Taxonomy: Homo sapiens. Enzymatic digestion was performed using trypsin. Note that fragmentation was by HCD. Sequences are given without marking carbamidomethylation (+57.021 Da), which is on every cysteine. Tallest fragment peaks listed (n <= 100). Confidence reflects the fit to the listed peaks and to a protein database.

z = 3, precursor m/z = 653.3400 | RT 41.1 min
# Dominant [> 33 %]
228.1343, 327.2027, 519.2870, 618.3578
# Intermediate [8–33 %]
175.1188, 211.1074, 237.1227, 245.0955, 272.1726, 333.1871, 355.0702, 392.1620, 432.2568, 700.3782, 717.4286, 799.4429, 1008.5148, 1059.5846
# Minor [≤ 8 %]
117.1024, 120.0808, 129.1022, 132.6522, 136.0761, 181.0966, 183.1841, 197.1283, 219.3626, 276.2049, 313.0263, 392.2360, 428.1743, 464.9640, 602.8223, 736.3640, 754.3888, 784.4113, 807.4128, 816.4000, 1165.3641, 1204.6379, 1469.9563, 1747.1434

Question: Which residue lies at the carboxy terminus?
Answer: R, that is, arginine.

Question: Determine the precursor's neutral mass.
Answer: It is 1956.998 Da, since (m/z − 1.00728) × 3 gives that value.

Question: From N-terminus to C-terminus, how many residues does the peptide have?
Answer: Residues: 19.

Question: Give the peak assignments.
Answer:
  175.1188 y1 +R
  333.1871 y3 +SA
  432.2568 y4 +V
  519.2870 y5 +S
  618.3578 y6 +V
  717.4286 y7 +V
  1008.5148 y10 +GSM[+15.9949]
  1204.6379 y12 +PV
  602.8223 y12++
  816.4000 y16++
  228.1343 b2 +VQ
  327.2027 b3 +V
  784.4113 y16-CH4SO++
  211.1074 b2-NH3
  736.3640 b7-H2O
  197.1283 int(VP)
  428.1743 int(PENS)

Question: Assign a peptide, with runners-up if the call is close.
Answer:
#1 VQVPENSPVGSM[+15.9949]VVSVSAR - 99%